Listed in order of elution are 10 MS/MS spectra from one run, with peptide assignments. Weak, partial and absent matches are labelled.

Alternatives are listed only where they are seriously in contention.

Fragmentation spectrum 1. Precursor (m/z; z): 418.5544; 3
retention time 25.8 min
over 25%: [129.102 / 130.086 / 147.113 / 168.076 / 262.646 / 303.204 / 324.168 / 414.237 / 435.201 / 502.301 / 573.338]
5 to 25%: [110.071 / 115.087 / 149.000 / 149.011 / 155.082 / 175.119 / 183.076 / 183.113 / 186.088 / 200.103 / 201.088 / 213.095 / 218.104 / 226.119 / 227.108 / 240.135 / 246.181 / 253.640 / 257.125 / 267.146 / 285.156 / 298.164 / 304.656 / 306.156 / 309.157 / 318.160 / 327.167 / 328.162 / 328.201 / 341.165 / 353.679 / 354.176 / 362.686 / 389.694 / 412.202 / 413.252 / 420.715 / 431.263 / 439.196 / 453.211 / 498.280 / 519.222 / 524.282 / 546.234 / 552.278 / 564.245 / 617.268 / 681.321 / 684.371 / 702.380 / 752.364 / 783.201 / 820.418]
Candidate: HK[Carboxymethyl]EVEAAQGVK
Reliability: 0.75
Runners-up: something else (confidence 0.25)
Assigned peaks: 129.102 y1-18, 147.113 y1, 573.338 y6, 435.201 b3-18, 303.204 y3, 414.237 y4-17, 130.086 y1-17, 502.301 y5, 324.168 b2, 257.125 int AQG, 200.103 int AQ, 453.211 b3, 328.162 int AAQG, 431.263 y4, 702.380 y7, 306.156 b2-18, 684.371 y7-18, 413.252 y4-18, 183.076 int EA-18, 110.071 immonium H, 752.364 b6, 681.321 b5, 285.156 int QGV, 341.165 b5^2, 246.181 y2, 186.088 int QG, 552.278 b4, 524.282 a4, 227.108 b3^2, 201.088 int EA, 218.104 b3-18^2, 412.202 b7^2

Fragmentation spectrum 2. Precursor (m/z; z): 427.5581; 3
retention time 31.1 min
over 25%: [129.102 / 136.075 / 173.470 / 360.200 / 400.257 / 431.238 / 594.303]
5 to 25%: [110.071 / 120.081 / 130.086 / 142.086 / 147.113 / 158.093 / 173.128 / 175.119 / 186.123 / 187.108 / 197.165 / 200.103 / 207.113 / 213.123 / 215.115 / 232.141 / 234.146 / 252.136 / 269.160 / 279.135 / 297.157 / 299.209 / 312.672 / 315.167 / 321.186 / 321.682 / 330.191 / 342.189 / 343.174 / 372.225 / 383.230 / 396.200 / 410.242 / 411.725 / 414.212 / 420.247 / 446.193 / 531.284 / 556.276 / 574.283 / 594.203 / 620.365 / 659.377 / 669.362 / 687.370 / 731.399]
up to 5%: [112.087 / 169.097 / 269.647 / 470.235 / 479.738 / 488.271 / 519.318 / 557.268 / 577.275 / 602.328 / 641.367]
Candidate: KGK[Carboxymethyl]DSLYAQGR
Reliability: 0.65
Runners-up: K[Carboxymethyl]GKDSLYAQGR (confidence 0.05); something else (confidence 0.30)
Assigned peaks under the best match: 431.238 y4, 136.075 immonium Y, 594.303 y5, 360.200 y3, 175.119 y1, 687.370 b6, 343.174 y3-17, 232.141 y2, 574.283 b5, 669.362 b6-18, 158.093 y1-17, 200.103 int AQ, 186.123 b2, 372.225 b3, 556.276 b5-18, 659.377 a6, 342.189 y3-18, 215.115 y2-17, 414.212 y4-17, 279.135 b5-17^2, 169.097 b2-17, 577.275 y5-17, 112.087 immonium R-17

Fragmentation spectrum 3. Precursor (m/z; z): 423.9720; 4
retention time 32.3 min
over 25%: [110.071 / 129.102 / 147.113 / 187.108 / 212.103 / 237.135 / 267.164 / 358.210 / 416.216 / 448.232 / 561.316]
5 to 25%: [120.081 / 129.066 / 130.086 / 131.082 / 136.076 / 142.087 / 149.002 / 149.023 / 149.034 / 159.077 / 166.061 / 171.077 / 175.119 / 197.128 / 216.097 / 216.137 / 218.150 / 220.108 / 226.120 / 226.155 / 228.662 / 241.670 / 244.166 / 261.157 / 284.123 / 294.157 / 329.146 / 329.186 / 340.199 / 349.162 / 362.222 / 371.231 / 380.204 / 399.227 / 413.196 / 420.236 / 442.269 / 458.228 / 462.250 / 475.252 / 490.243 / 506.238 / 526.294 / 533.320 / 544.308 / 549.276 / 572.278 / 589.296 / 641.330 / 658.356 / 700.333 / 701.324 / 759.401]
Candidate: VHGPGIQSGTTNK[Carboxymethyl]PNK
Reliability: 0.75
Runners-up: something else (confidence 0.25)
Assigned peaks: 129.102 y1-18, 448.232 b5, 358.210 y3, 237.135 b2, 561.316 b6, 147.113 y1, 110.071 immonium H, 212.103 int GPG, 130.086 y1-17, 759.401 y6, 294.157 b3, 658.356 y5, 544.308 y4, 420.236 a5, 349.162 int HGPG, 641.330 y5-17, 261.157 y2, 533.320 a6, 380.204 y6^2, 131.082 y2^2, 340.199 y3-18

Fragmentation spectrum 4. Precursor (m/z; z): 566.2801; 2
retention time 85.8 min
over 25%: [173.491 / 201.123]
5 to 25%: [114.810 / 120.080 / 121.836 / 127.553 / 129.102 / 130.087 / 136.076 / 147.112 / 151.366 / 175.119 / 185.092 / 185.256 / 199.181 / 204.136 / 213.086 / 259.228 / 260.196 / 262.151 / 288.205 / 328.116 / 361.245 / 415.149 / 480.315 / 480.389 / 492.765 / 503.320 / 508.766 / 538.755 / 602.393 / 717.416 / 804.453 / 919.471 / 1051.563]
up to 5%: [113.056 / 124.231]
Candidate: [Formyl]-SPDSDVAATLK
Reliability: 0.60
Runners-up: S[Formyl]PDSDVAATLK (confidence 0.30)
Assigned peaks under the best match: 213.086 b2, 129.102 y1-18, 804.453 y8, 361.245 y3, 503.320 y5, 919.471 y9, 147.112 y1, 717.416 y7, 602.393 y6, 185.092 a2, 328.116 b3, 260.196 y2, 508.766 y10^2, 130.087 y1-17, 415.149 b4

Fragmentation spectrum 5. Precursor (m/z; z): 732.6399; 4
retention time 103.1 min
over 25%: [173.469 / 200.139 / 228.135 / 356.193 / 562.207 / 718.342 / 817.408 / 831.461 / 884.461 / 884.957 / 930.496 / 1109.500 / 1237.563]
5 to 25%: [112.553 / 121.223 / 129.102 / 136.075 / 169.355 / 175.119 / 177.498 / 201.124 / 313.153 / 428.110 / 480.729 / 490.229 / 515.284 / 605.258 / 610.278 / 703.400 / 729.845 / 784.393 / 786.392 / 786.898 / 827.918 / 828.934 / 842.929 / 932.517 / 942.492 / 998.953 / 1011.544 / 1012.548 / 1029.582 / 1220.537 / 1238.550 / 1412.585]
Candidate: ISGSVTSAK[Carboxymethyl]PGYHDIITIPTGATNIEVK
Reliability: 0.30
Runners-up: something else (confidence 0.70)
Assigned peaks: 831.461 y8, 729.845 b14^2, 515.284 y10^2, 786.898 b15^2 iso1, 842.929 b16^2, 786.392 b15^2, 1011.544 y10-18, 136.075 immonium Y, 703.400 y6, 129.102 y1-18, 201.124 b2

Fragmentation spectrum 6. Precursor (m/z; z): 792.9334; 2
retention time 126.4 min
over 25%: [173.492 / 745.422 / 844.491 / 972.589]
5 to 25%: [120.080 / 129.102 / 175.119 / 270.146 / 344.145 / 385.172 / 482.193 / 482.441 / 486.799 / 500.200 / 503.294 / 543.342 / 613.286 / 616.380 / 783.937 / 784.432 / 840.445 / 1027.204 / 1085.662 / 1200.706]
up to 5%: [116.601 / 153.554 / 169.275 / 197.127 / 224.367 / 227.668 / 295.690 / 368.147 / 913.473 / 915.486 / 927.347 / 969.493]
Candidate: [Formyl]-QLDDLKVELSQLR
Reliability: 0.85
Runners-up: something else (confidence 0.15)
Assigned peaks: 844.491 y7, 745.422 y6, 972.589 y8, 500.200 b4, 270.146 b2, 482.193 b4-18, 784.432 p-17^2, 616.380 y5, 503.294 y4, 840.445 b7, 344.145 int LDD, 613.286 b5, 783.937 p-18^2, 1200.706 y10, 1085.662 y9, 543.342 y9^2, 486.799 y8^2, 385.172 b3, 175.119 y1, 969.493 b8, 368.147 b3-17

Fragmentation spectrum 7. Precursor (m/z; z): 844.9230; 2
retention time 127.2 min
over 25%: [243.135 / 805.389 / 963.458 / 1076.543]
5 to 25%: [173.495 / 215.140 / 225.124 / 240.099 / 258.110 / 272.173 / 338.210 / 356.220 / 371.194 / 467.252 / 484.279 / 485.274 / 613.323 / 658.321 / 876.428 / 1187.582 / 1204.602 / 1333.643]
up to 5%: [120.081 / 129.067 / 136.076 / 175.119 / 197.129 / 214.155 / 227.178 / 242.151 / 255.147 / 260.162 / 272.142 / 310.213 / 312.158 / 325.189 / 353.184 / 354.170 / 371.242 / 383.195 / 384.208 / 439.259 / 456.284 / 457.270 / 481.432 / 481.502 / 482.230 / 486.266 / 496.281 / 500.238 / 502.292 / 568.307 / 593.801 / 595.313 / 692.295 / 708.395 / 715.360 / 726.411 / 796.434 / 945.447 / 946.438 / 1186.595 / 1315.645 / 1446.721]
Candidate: ELIYNQK[Carboxymethyl]EGHFPR
Reliability: 0.35
Runners-up: something else (confidence 0.65)
Assigned peaks: 243.135 b2, 272.173 y2, 215.140 a2, 1333.643 y10, 658.321 y10-18^2, 338.210 b3-18, 356.220 b3, 613.323 y5, 225.124 b2-18, 255.147 y2-17, 175.119 y1, 1446.721 y11, 136.076 immonium Y, 120.081 immonium F

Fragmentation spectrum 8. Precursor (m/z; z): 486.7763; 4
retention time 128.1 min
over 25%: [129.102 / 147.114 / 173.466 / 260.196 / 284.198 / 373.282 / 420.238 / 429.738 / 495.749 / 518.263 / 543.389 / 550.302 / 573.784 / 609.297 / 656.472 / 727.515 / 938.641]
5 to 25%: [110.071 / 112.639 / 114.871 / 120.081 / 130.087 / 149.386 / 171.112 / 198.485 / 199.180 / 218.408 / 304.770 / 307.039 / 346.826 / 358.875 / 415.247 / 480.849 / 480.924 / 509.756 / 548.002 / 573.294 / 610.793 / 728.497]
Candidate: KAAAK[Carboxymethyl]ESLC[Carboxymethyl]QAALGLILK
Reliability: 0.25
Runners-up: K[Carboxymethyl]AAAKESLC[Carboxymethyl]QAALGLILK (confidence 0.10); something else (confidence 0.65)
Assigned peaks under the best match: 543.389 y5, 656.472 y6, 573.784 b10^2, 609.297 b11^2, 260.196 y2, 284.198 int LGL, 147.114 y1, 129.102 y1-18, 420.238 b8-18^2, 727.515 y7, 373.282 y3, 509.756 b9^2, 130.087 y1-17, 171.112 int LG

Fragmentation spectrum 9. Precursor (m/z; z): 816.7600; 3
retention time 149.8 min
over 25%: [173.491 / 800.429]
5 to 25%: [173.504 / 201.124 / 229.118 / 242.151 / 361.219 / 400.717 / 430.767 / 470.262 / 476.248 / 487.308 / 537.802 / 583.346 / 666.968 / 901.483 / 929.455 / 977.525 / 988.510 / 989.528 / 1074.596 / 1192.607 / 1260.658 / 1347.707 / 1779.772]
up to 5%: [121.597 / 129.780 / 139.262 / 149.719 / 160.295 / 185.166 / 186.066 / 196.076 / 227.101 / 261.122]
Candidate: DLLGAISGIASPYTTSTPNIN[Deamidated]SVR
Reliability: 0.90
Runners-up: none close
Assigned peaks: 800.429 y7, 361.219 y3, 201.124 a2, 470.262 b5, 476.248 y4, 229.118 b2, 901.483 y8, 988.510 y9, 400.717 y7^2, 242.151 int LGA, 583.346 b6

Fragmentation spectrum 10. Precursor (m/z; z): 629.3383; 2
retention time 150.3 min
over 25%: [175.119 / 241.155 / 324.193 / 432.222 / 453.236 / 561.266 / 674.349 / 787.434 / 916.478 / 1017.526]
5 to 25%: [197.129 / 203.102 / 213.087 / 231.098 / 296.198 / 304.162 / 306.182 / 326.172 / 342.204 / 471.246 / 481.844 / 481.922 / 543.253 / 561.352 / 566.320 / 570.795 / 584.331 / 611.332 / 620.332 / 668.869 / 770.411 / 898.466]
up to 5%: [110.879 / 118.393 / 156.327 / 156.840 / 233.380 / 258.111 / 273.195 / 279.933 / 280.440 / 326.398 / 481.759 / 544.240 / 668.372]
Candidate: [Formyl]-VLTELLEQER
Reliability: 0.90
Runners-up: none close
Assigned peaks: 674.349 y5, 787.434 y6, 324.193 b3-18, 453.236 b4-18, 561.266 y4, 916.478 y7, 241.155 b2, 1017.526 y8, 432.222 y3, 175.119 y1, 471.246 b4, 231.098 int TE, 342.204 b3, 584.331 b5, 213.087 int TE-18, 304.162 y2, 203.102 int TE-28, 566.320 b5-18, 620.332 p-18^2, 898.466 y7-18, 770.411 y6-17, 543.253 y4-18, 544.240 y4-17, 258.111 int EQ

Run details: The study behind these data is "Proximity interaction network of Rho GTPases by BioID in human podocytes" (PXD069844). Species of origin: Homo sapiens. Conditions of this sample: material: immortalized podocytes, streptavidin pulldown. The digesting enzyme was trypsin. Acquisition was done on Orbitrap Fusion.